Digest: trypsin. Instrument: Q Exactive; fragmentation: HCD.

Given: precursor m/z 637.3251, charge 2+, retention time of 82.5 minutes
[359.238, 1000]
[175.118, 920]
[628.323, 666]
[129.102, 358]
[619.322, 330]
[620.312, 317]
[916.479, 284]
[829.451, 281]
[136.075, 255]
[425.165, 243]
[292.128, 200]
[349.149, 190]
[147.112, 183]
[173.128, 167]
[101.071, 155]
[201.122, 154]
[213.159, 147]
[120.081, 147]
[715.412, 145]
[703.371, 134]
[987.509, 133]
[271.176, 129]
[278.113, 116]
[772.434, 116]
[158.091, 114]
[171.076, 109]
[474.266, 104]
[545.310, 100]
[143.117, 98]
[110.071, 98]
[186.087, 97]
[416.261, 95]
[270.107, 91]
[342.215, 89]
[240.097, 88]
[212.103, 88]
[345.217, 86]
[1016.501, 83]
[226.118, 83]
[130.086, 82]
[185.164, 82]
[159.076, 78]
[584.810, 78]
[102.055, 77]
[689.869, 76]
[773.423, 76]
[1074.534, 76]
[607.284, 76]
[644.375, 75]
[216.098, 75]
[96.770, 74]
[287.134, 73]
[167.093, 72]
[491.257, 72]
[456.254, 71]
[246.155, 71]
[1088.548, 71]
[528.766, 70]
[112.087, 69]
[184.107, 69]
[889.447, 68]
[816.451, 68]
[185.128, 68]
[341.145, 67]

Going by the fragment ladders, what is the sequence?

The precursor at m/z 637.3251 with charge 2+ has a neutral mass of 1272.636 Da.

We read the y series from the C-terminus, starting from water plus a proton (19.018):
y1 175.118: +156.100 = R
y2 246.155: +71.037 = A
y3 359.238: +113.083 = L/I
y4 416.261: +57.023 = G
y5 545.310: +129.049 = E
y6 644.375: +99.065 = V
y7 715.412: +71.037 = A
y8 772.434: +57.022 = G
y9 829.451: +57.017 = G
y10 916.479: +87.028 = S
y11 987.509: +71.030 = A
y12 1088.548: +101.039 = T
The gap from the last y ion to the whole peptide (MH+) is 185.09, which corresponds to a mass that would fit A + N, or G + Q

b ions in order from the N-terminus, measured from a proton (1.007):
b2 186.087: +185.080 = a mass that would fit A + N, or G + Q
b3 287.134: +101.047 = T

So far the sequence reads [185.080 Da]TASGGAVEGLAR, with masses in place of the unread parts. Each L may be isoleucine.

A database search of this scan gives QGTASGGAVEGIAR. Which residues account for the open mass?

185.080: QG, 185.080 by calculation
Calculated mass 1272.642 Da; observed 1272.636 Da.

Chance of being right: 0.99
Fragment annotation:
a1: 101.071
imm E: 102.055
imm R-NH3: 112.087
a2: 158.091
int GT: 159.076
y1: 175.118
int IA: 185.128
b2: 186.087
int ASG: 216.098
y2: 246.155
b3-NH3: 270.107
b3: 287.134
b4-NH3: 341.145
y3-NH3: 342.215
y3: 359.238
y4: 416.261
y5: 545.310
precursor-H2O 2+: 628.323
y6: 644.375
y7: 715.412
y8: 772.434
y9: 829.451
y10: 916.479
y11: 987.509
y12: 1088.548